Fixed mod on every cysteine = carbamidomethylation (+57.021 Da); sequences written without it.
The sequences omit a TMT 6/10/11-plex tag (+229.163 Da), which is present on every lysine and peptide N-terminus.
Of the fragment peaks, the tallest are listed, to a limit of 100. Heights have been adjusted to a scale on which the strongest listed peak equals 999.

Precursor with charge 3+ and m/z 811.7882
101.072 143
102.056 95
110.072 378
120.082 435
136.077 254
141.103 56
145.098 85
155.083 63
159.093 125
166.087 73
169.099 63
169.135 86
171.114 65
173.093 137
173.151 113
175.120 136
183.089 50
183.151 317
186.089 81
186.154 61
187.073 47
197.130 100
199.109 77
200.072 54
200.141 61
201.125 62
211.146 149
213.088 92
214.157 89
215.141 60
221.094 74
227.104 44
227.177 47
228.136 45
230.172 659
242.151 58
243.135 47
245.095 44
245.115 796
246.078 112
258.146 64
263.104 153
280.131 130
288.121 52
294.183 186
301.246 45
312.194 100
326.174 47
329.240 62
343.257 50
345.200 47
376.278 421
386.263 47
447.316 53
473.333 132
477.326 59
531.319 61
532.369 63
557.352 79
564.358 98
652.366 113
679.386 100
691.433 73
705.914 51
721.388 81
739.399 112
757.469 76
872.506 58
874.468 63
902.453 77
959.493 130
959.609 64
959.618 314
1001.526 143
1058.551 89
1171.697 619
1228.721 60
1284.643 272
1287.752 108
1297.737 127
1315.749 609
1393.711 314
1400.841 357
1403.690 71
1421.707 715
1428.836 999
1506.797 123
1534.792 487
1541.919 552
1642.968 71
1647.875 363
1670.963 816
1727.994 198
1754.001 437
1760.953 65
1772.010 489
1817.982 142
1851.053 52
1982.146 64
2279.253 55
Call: GLMAKPDGSIIETPITANF (0.99)
Modified residues: only the fixed ones
Elemental formula: C104[13C]8H183N23[15N]2O32S
Calculated monoisotopic mass: 2432.3391 Da
Mass error: +1.5 ppm
Bonds covered: 12 of 18
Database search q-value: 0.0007
From protein: DNA-directed RNA polymerase subunit beta' (rpoC, Q0K607)
Position in protein: 751-769
Taxon: Cupriavidus necator
Peptide ends: one end was not made by the enzyme
Assignments: {"Imm-E": 102.056, "Imm-F": 120.082, "y1+": 166.087, "whole tag": 230.172, "int(GSI)": 258.146, "y2-NH3+": 263.104, "y2+": 280.131, "int(TPI-H2O)": 294.183, "int(TPI)": 312.194, "b3+": 531.319, "b10-H2O++": 705.914, "b5+": 959.609, "b7+": 1171.697, "b8+": 1228.721, "a9+": 1287.752, "b9-H2O+": 1297.737, "b9+": 1315.749, "a10+": 1400.841, "b10+": 1428.836, "b11+": 1541.919, "a12+": 1642.968, "b12+": 1670.963, "b13-H2O+": 1754.001, "b13+": 1772.010, "b14-H2O+": 1851.053, "b15+": 1982.146}

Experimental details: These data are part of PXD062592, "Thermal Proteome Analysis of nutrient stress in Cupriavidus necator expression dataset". The specimen is from Cupriavidus necator H16. The sample: strain: H16; material: cells. Proteins were digested with trypsin. Data acquired on Q Exactive. Fragment peaks have been charge-reduced to 1+ wherever their charge could be determined.